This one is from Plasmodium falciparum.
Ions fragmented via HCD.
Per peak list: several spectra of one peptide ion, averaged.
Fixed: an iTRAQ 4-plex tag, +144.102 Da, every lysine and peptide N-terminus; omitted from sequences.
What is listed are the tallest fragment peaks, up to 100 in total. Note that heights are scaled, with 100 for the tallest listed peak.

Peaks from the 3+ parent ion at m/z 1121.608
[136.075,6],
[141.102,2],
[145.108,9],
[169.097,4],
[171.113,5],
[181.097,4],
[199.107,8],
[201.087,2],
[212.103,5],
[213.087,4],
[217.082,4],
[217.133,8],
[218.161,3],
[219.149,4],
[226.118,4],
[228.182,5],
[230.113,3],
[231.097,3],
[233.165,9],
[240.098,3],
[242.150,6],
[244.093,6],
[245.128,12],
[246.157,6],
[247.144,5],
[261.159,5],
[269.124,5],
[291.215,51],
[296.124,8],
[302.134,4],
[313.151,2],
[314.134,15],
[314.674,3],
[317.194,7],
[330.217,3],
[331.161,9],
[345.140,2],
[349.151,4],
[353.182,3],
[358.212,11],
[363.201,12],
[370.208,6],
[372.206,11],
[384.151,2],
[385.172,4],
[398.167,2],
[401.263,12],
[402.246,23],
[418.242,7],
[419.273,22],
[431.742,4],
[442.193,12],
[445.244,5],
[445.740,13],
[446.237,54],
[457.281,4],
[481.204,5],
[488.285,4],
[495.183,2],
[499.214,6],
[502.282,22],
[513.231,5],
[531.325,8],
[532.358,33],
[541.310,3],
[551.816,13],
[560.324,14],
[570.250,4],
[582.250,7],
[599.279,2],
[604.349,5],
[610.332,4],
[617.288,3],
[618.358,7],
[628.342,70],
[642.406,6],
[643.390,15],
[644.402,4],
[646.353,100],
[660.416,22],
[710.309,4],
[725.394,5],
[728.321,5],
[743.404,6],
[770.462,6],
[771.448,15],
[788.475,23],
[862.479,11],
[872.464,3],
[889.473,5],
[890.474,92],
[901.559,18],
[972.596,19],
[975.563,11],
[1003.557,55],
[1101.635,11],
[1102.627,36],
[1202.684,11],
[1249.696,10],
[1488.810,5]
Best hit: TAELSPFIVFIAPTDQGTQTEALQQLQK, very high
Cleavages seen: 19 of 27; Residues the ladder does not order: L4-S5, I11-Q16, G17-Q19
Ions assigned: 291.215 = y1, 419.273 = y2, 532.358 = y3, 660.416 = y4, 788.475 = y5, 901.559 = y6, 972.596 = y7, 1101.635 = y8, 1202.684 = y9, 1488.810 = y12, 246.157 = b1, 317.194 = b2, 446.237 = b3, 646.353 = b5, 743.404 = b6, 890.474 = b7, 1003.557 = b8, 1102.627 = b9, 1249.696 = b10, 401.263 = y2-18, 402.246 = y2-17, 642.406 = y4-18, 643.390 = y4-17, 771.448 = y5-17, 541.310 = b4-18, 628.342 = b5-18, 725.394 = b6-18, 872.464 = b7-18, 218.161 = a1, 418.242 = a3, 618.358 = a5, 862.479 = a7, 975.563 = a8, 141.102 = internal AP-28, 169.097 = internal AP, 171.113 = internal PT-28, 181.097 = internal PT-18, 199.107 = internal PT, 201.087 = internal AE, 212.103 = internal TQ-18, 213.087 = internal TE-18, 217.082 = internal TD, 217.133 = internal PF-28, 219.149 = internal VF-28, 230.113 = internal TQ, 231.097 = internal TE, 233.165 = internal FI-28, 242.150 = internal LQ, 244.093 = internal DQ, 245.128 = internal PF, 247.144 = internal VF, 261.159 = internal FI, 296.124 = internal PTD-18, 302.134 = internal TEA, 313.151 = internal TQT-18, 314.134 = internal PTD, 331.161 = internal TQT, 345.140 = internal TDQ, 358.212 = internal PFI, 370.208 = internal LQQ, 385.172 = internal APTD, 442.193 = internal PTDQ, 445.244 = internal LSPF, 457.281 = internal PFIV, 499.214 = internal PTDQG, 604.349 = internal PFIVF, 145.108 = whole tag, 644.402 = y4-17+i